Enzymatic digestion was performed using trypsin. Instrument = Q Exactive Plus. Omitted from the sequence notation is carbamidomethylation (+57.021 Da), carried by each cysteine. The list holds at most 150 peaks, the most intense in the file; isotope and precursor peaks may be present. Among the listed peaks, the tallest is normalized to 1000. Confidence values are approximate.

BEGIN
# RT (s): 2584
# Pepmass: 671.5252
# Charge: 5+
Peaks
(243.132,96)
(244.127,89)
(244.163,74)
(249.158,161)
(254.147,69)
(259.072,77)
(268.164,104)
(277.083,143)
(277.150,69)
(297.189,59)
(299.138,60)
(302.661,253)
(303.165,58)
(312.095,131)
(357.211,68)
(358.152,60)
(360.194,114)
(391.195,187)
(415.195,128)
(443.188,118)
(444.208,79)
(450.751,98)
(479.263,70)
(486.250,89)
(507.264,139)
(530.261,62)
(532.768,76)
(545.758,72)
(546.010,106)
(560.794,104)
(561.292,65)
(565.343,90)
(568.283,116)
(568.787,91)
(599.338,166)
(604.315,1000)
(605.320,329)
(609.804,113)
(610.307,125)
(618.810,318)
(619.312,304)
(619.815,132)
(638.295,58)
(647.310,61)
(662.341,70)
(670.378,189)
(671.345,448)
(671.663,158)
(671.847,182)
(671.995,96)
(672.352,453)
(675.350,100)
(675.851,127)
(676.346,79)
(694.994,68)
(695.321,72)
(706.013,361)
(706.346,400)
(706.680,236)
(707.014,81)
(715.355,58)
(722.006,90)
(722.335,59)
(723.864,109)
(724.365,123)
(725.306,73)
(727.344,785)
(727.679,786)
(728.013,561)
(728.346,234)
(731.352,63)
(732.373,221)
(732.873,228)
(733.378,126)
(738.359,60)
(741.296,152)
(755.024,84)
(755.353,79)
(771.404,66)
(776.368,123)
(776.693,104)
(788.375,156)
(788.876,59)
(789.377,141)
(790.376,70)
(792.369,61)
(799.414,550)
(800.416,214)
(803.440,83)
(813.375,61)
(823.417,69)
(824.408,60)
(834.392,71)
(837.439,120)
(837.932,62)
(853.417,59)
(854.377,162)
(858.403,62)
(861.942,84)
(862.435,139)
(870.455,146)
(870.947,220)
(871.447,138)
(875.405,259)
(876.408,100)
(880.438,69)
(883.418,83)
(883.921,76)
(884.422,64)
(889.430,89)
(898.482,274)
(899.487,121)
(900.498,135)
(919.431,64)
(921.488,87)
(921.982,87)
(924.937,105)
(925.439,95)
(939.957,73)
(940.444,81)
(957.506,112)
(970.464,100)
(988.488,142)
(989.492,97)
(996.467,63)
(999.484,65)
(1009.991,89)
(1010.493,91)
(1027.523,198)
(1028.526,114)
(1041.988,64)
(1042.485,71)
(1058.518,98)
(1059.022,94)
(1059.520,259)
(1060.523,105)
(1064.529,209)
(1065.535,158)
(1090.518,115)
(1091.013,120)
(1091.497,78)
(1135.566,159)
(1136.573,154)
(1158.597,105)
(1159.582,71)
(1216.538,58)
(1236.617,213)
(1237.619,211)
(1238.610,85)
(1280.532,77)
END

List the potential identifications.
{"KDIELAEVEM[Oxidation]PGLM[Oxidation]ACREEYGPAKPFGGAR": "98%"}

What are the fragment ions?
244.13 is b2; 268.16 is int(PGL); 297.19 is int(PAK); 302.66 is y6^2+; 303.17 is y6^2+ isotope; 357.21 is b3; 360.19 is y4; 415.20 is int(M[Oxidation]PGL); 450.75 is y9^2+; 479.26 is y10^2+; 486.25 is b4; 507.26 is y5; 560.79 is y11^2+; 561.29 is y11^2+ isotope; 599.34 is b5; 604.32 is y6; 605.32 is y6 isotope; 638.30 is y17^3+; 694.99 is y19^3+; 727.34 is y20^3+; 727.68 is y20^3+ isotope; 728.01 is y20^3+ 2nd isotope; 728.35 is y20^3+ 3rd isotope; 799.41 is b7; 800.42 is b7 isotope; 803.44 is y8; 883.42 is y16^2+; 883.92 is y16^2+ isotope; 884.42 is y16^2+ 2nd isotope; 898.48 is b8; 899.49 is b8 isotope; 900.50 is y9; 1009.99 is y19-CH4SO^2+; 1010.49 is y19-CH4SO^2+ isotope; 1027.52 is b9; 1028.53 is b9 isotope; 1041.99 is y19^2+; 1042.49 is y19^2+ isotope; 1058.52 is y20-CH4SO^2+; 1059.02 is y20-CH4SO^2+ isotope; 1090.52 is y20^2+; 1091.01 is y20^2+ isotope

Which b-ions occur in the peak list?
b2, b3, b4, b5, b7, b8 and b9.

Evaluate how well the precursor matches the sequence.
The mass error is +0.2 ppm, as the calculated m/z is 671.5251.

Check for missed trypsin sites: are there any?
2, namely after K1 and R17.

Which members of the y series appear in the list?
y4, y5, y6, y8, y9, y10, y11, y16, y17, y19 and y20.